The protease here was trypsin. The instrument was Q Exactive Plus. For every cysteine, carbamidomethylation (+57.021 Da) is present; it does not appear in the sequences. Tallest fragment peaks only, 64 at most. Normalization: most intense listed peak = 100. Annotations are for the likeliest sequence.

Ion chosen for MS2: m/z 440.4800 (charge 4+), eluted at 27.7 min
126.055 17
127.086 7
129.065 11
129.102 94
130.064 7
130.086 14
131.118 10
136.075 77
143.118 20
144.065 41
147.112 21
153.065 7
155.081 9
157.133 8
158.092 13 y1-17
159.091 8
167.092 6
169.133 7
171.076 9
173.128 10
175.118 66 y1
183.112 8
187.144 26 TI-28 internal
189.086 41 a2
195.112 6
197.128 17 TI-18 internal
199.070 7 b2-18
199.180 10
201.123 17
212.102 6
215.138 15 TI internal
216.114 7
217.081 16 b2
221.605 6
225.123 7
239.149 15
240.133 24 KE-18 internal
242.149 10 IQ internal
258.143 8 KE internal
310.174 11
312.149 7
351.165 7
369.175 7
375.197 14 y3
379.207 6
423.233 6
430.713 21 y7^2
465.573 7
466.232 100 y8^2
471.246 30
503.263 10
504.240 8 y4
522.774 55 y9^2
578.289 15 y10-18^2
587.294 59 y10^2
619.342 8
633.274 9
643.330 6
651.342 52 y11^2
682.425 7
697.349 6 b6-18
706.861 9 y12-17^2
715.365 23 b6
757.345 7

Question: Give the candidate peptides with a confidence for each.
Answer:
1) DTIQKEIAAREEAER: almost certain, 99%

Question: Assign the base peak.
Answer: m/z 466.232 corresponds to y8^2, i.e. the last 8 residues (AAREEAER), charge 2+.